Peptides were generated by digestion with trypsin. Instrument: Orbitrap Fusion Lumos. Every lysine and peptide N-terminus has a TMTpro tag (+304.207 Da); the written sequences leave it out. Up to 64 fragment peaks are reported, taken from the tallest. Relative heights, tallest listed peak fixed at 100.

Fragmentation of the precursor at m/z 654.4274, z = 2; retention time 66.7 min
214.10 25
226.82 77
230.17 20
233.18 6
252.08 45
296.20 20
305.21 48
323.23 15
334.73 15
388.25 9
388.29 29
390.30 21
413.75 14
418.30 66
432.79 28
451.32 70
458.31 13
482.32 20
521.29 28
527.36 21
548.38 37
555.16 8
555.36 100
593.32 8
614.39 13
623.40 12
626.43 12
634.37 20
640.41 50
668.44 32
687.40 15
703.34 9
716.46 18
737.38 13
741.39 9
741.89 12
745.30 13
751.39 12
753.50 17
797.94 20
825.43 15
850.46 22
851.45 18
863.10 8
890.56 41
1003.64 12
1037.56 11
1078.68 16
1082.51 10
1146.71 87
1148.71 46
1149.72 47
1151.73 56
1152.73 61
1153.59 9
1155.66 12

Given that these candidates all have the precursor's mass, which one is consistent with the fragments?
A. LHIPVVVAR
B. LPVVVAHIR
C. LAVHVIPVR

Answer: A
Matched b and y ions by option: 8 for A, 2 for B and 2 for C.

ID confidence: 95%
Marked peaks:
296.20	int PVV
305.21	whole tag
390.30	a1
418.30	b1
432.79	b5++
482.32	b6++
527.36	a2
555.36	b2
640.41	y6
668.44	b3
753.50	y7
890.56	y8